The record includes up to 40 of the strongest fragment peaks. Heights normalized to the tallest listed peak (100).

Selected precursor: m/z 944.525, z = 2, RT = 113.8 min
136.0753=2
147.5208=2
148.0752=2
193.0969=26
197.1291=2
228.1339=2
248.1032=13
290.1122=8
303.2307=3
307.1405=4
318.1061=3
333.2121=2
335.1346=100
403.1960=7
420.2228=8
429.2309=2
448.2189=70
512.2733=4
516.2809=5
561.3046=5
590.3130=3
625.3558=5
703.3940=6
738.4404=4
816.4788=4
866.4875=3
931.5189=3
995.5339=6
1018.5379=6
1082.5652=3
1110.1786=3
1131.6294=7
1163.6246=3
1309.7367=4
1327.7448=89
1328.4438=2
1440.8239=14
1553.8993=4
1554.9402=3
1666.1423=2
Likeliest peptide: (cam)-YNIIPVLSDILQESVK
Estimated confidence: moderate, 70%
Observed mass: 1887.035 Da
Assigned peaks: immonium Y (136.0753), a1 (193.0969), PV internal (197.1291), NI internal (228.1339), a2 (307.1405), b2-17 (318.1061), y3 (333.2121), b2 (335.1346), a3 (420.2228), LSDI internal (429.2309), b3 (448.2189), PVLSD internal (512.2733), b4 (561.3046), y5 (590.3130), PVLSDI internal (625.3558), y6 (703.3940), y7 (816.4788), y8 (931.5189), y9 (1018.5379), y10 (1131.6294), y12-18 (1309.7367), y12 (1327.7448), y13 (1440.8239), y14 (1553.8993)

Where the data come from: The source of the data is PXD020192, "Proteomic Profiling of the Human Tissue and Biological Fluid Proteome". Source species: Homo sapiens. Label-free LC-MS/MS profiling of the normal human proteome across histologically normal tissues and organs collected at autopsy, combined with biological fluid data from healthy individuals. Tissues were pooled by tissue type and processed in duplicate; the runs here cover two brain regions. Sample details: material: medulla oblongata; clinical group: normal. Digestion protease: trypsin. Instrument and fragmentation method: Q Exactive HF, HCD.